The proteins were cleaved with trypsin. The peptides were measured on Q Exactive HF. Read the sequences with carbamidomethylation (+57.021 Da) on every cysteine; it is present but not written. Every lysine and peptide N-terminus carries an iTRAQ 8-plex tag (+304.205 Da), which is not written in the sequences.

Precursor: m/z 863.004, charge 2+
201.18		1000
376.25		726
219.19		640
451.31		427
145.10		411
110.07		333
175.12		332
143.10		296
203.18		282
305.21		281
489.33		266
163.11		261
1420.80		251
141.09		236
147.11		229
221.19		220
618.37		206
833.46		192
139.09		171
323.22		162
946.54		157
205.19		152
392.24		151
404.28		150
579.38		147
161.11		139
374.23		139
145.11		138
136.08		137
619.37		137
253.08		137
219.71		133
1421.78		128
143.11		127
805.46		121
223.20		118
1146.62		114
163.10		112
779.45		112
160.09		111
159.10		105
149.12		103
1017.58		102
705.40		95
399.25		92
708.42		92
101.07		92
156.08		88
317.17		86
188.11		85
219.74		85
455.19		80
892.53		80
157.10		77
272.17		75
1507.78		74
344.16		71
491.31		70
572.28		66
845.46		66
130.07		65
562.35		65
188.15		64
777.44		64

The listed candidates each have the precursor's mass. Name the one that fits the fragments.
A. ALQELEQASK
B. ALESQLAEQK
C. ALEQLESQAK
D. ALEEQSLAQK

Selected: B, ALESQLAEQK.

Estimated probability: 99%
Assigned peaks:
mz,ion
451.31,y1
579.38,y2
708.42,y3
779.45,y4
892.53,y5
376.25,b1
489.33,b2
618.37,b3
705.40,b4
833.46,b5
946.54,b6
1017.58,b7
1146.62,b8
562.35,y2-NH3
101.07,immonium Q
305.21,whole tag